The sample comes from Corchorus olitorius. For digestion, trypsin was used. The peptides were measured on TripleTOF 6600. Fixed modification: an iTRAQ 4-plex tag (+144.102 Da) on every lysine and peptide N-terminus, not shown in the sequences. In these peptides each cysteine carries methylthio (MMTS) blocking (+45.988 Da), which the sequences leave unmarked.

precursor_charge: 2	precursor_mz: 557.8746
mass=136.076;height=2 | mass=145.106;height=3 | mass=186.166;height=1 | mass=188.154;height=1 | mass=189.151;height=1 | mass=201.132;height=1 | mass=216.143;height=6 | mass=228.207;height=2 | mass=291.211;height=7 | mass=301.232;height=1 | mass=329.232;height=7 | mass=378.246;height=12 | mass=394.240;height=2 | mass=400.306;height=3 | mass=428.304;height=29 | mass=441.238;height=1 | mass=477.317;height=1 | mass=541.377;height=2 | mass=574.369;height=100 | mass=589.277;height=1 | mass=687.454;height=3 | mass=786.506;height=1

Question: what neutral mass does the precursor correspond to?
1113.735 Da, found by subtracting 1.00728 from the m/z and multiplying the difference by 2.

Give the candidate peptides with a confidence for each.
ALVIPVSK
P(correct): 99%

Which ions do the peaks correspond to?
| m/z | ion |
|---|---|
| 188.154 | a1 |
| 216.143 | b1 |
| 291.211 | y1 |
| 301.232 | a2 |
| 329.232 | b2 |
| 378.246 | y2 |
| 400.306 | a3 |
| 428.304 | b3 |
| 477.317 | y3 |
| 541.377 | b4 |
| 574.369 | y4 |
| 687.454 | y5 |
| 786.506 | y6 |